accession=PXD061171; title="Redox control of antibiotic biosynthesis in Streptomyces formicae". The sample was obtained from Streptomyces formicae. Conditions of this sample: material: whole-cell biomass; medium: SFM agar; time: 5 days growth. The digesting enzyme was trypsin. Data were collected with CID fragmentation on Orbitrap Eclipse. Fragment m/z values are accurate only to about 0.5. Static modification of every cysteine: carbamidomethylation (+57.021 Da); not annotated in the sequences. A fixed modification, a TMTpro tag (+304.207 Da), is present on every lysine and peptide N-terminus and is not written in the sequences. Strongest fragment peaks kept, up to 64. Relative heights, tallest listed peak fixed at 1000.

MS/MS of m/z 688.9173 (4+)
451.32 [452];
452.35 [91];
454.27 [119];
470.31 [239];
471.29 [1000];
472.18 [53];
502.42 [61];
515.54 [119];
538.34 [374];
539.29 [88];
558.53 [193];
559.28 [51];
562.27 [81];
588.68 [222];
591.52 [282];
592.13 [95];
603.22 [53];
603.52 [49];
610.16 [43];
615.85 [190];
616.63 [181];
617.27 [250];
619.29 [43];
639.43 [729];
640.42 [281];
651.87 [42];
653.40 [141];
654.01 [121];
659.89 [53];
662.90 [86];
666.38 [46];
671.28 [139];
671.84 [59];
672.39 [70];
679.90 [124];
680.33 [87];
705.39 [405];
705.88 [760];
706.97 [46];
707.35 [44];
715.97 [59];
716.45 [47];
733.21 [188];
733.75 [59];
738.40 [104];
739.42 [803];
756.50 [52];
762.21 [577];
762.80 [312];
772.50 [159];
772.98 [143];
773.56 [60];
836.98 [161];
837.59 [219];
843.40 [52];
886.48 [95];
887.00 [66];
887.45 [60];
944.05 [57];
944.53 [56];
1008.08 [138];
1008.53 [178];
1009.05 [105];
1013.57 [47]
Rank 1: VHVPGLPLLSLIEVDQVTSK, very strong
PTMs: only the fixed ones; Elemental formula: C114[13C]14H216N26[15N]4O35; Monoisotopic mass: 2751.6395 Da; Precursor mass error: +0.2 ppm; Explained intensity: 30%; Bond coverage: 11 of 19; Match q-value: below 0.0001; Protein match: Putative secreted protein (KY5_1774c, A0A291Q5B0); Location: 126-145; Measured neutral mass: 2751.640 Da
What each peak is: y1 at 451.32 | y1 M+1 at 452.35 | b6^2 at 454.27 | y2 at 538.34 | y2 M+1 at 539.29 | b9^2 at 615.85 | y3 at 639.43 | b11^2 at 715.97 | y4 at 738.40 | y11^2 at 762.21 | b12^2 at 772.50 | b13^2 at 836.98 | b14^2 at 886.48 | b15^2 at 944.05 | b16^2 at 1008.08